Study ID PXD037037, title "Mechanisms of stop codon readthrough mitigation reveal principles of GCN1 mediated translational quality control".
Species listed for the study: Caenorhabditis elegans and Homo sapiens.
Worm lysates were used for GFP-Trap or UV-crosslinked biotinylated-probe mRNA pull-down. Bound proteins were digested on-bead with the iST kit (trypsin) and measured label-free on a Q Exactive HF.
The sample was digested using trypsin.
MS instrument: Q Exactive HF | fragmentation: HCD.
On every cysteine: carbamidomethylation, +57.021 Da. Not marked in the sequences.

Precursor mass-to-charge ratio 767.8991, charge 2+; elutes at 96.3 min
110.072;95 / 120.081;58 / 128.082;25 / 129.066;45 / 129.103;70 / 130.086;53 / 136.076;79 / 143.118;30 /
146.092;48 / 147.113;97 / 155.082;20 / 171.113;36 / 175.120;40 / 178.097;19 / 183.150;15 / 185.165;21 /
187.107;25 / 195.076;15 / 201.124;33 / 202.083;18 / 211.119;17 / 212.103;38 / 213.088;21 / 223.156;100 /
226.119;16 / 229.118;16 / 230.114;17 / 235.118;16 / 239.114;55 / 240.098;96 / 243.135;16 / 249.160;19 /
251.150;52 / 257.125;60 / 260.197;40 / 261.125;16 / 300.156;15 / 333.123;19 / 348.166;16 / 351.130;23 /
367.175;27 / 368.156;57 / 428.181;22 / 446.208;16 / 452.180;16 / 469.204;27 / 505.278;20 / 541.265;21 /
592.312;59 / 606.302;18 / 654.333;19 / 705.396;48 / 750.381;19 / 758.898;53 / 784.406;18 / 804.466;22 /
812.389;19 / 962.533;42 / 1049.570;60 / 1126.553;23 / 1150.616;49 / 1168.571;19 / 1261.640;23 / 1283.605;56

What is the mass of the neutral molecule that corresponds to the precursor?
Multiplying (m/z − 1.00728) by 2 gives a neutral mass of 1533.784 Da.

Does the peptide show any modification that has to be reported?
No reportable modification.

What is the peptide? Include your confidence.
{"QQQTSGTVLSNMIK": "99%"}

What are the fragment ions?
- y1, 147.113
- b2-NH3, 240.098
- y1-H2O, 129.103
- y10, 1049.570
- b2, 257.125
- y5, 592.312
- b3-NH3, 368.156
- b2-H2O, 239.114
- prec-H2O++, 758.898
- y1-NH3, 130.086
- y11, 1150.616
- y6, 705.396
- y9, 962.533
- y2, 260.197
- internal-QT-H2O, 212.103
- internal-TV, 201.124
- b3-H2O, 367.175
- b4-NH3, 469.204
- b11-H2O, 1126.553
- y12-NH3, 1261.640
- y7, 804.466
- y4, 505.278
- b8-H2O, 812.389
- internal-SNM, 333.123
- internal-SN, 202.083
- internal-QT, 230.114
- internal-LSNM, 446.208

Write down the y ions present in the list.
y1, y2, y4, y5, y6, y7, y9, y10 and y11.

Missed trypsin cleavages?
No, none.